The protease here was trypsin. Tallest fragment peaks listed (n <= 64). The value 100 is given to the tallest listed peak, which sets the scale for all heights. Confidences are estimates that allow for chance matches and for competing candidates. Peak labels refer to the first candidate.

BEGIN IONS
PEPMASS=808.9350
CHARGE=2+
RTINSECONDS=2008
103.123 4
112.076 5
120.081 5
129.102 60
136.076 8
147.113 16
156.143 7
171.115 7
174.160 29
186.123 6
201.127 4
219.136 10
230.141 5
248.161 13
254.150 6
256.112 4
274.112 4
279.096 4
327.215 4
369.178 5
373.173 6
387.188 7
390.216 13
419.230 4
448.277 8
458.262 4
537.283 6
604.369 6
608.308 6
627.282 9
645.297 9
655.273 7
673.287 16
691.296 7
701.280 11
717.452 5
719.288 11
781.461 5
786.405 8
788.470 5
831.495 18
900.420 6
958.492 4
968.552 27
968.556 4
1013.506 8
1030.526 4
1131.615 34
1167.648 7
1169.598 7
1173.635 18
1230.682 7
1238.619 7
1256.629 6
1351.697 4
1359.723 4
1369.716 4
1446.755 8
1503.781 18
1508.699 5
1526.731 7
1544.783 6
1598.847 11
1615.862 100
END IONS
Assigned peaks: y1-H2O+ = 129.10, Y immonium = 136.08, y1+ = 147.11, b2+ = 171.12, y2+ = 248.16, b4-H2O+ = 369.18, GSEV internal = 373.17, b4+ = 387.19, y4+ = 448.28, K(+27.99)SLT internal = 458.26, y5+ = 604.37, y6+ = 717.45, y7+ = 831.50, b8+ = 900.42, y8+ = 968.55, b9+ = 1013.51, y9+ = 1131.62, b10+ = 1169.60, y10+ = 1230.68, b11-H2O+ = 1238.62, b11+ = 1256.63, b12-H2O+ = 1351.70, y11+ = 1359.72, b12+ = 1369.72, y12+ = 1446.76, y13+ = 1503.78
Rank 1: IGSEVYHNLK(+27.99)SLTK (0.90)
Elemental formula: C72H117N19O23; Precursor error: -0.9 ppm; Explained intensity: 45%; Bond coverage: 13 of 13; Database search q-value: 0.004; Order not shown by the fragments: none